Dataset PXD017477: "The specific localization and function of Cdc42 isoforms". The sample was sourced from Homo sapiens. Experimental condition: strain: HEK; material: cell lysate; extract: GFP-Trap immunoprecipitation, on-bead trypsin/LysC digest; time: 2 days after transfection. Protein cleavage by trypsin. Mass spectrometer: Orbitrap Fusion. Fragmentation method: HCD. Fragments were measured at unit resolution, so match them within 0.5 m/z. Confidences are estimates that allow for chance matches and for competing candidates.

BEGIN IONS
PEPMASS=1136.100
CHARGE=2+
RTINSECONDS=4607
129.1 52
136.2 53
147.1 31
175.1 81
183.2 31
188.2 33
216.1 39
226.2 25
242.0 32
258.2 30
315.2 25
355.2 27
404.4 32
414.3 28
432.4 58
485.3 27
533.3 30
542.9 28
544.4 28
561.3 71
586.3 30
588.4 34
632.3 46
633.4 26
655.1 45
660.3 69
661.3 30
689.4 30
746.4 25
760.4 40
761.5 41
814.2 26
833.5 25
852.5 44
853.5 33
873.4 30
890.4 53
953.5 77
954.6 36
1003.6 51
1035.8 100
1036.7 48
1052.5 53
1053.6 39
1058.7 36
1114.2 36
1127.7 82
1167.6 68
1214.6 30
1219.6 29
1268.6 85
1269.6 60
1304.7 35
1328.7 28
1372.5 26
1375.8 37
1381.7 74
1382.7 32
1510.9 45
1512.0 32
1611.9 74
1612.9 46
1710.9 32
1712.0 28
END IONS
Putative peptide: KGFVEVTELTDVTYTSNLVR
Chance of being right: 99%
Modifications: none | Elemental formula: C101H163N25O34 | Bonds covered: 13 of 19 | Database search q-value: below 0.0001 | Protein match: DnaJ homolog subfamily C member 16 (DNAJC16, Q9Y2G8) | Protein positions: 598-617 | Measured neutral mass: 2270.185 Da
Peak labels: 1268.6 y11, 175.1 y1, 953.5 y8, 1381.7 y12, 1611.9 y14, 561.3 b5, 660.3 b6, 1167.6 y10, 1269.6 y11 13C, 432.4 b4, 890.4 b8, 1052.5 y9, 136.2 imm(Y), 1003.6 b9, 632.3 a6, 1612.9 y14 13C, 1510.9 y13, 852.5 y7, 761.5 b7, 1053.6 y9 13C, 954.6 y8 13C, 588.4 y5, 1710.9 y15, 1382.7 y12 13C, 1512.0 y13 13C, 533.3 a5, 689.4 y6, 873.4 b8-NH3, 661.3 b6 13C, 1219.6 b11, 414.3 b4-H2O, 544.4 b5-NH3 or b10-NH3²⁺, 1712.0 y15 13C, 315.2 b3-H2O, 833.5 b15-H2O²⁺